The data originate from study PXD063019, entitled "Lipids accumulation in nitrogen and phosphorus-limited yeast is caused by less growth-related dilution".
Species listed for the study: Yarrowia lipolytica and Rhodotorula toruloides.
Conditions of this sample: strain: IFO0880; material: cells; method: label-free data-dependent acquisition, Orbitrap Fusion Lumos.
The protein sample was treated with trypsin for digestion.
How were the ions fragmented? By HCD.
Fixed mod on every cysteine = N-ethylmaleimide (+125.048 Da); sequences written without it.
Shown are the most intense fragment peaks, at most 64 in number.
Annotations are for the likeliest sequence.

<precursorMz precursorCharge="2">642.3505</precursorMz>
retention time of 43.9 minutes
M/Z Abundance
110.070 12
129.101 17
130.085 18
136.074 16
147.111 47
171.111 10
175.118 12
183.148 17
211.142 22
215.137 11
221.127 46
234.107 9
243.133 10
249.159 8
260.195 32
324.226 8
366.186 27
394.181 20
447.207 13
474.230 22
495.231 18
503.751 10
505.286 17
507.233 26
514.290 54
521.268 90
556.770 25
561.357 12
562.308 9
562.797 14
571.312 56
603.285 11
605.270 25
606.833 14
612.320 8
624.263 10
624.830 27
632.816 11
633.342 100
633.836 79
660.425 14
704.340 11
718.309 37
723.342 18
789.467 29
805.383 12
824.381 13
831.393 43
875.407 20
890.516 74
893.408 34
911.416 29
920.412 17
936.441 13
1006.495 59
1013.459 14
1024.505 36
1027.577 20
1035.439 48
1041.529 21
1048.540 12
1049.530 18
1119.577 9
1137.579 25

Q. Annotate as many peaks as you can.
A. 147.111 y1; 260.195 y2; 561.357 y5; 660.425 y6; 789.467 y7; 890.516 y8; 1027.577 y9; 514.290 y9²⁺; 571.312 y10²⁺; 606.833 y11²⁺; 394.181 b4; 495.231 b5; 624.263 b6; 723.342 b7; 824.381 b8; 911.416 b9; 1024.505 b10; 1137.579 b11; 129.101 y1-H2O; 130.085 y1-NH3; 505.286 y9-H2O²⁺; 562.308 y10-H2O²⁺; 562.797 y10-NH3²⁺; 893.408 b9-H2O; 447.207 b9-H2O²⁺; 1006.495 b10-H2O; 503.751 b10-H2O²⁺; 1119.577 b11-H2O; 366.186 a4; 633.342 prec-H2O²⁺; 633.836 prec-NH3²⁺; 110.070 H immonium

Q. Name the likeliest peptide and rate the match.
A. AANHTEVTSLIK
ID confidence: 99%

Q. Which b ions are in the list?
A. b4, b5, b6, b7, b8, b9, b10 and b11.